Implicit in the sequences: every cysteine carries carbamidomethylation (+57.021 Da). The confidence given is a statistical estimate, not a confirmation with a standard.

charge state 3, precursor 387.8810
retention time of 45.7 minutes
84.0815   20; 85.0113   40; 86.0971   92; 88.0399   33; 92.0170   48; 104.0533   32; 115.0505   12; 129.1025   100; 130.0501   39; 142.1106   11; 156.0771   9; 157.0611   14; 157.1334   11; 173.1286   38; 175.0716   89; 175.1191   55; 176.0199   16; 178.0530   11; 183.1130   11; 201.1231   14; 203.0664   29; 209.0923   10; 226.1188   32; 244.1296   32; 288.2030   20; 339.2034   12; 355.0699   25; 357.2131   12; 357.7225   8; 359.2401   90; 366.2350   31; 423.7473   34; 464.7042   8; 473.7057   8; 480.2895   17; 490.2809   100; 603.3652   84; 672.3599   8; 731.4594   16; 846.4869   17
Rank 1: DSLDKLMAIR [confident]
Modified residues: none | Elemental formula: C49H88N14O16S | Calculated mass: 1160.6223 Da | Share of listed intensity explained: 69% | Bonds covered: 8 of 9 | Protein: ATPase (FRAAL2341, Q0RN99) | Residues: 181-190 | Organism: Frankia alni | Observed mass: 1160.621 Da | Stretches of unproven order: D1-S2
Peaks accounted for:
m/z 175.1191: y1
m/z 288.2030: y2
m/z 359.2401: y3
m/z 490.2809: y4
m/z 603.3652: y5
m/z 731.4594: y6
m/z 366.2350: y6^2+
m/z 846.4869: y7
m/z 423.7473: y7^2+
m/z 480.2895: y8^2+
m/z 203.0664: b2
m/z 672.3599: b6
m/z 357.7225: y6-NH3^2+
m/z 88.0399: a1
m/z 175.0716: a2
m/z 173.1286: int. SL-CO
m/z 183.1130: int. SL-H2O
m/z 201.1231: int. SL
m/z 244.1296: int. DK
m/z 357.2131: int. LDK
m/z 84.0815: K-NH3 immonium
m/z 86.0971: L/I immonium
m/z 104.0533: M immonium

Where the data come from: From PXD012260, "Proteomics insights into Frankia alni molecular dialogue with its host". Sample from Frankia alni ACN14a. Conditions of this sample: strain: ACN14a. Digested with trypsin. The instrument in this experiment was Q Exactive.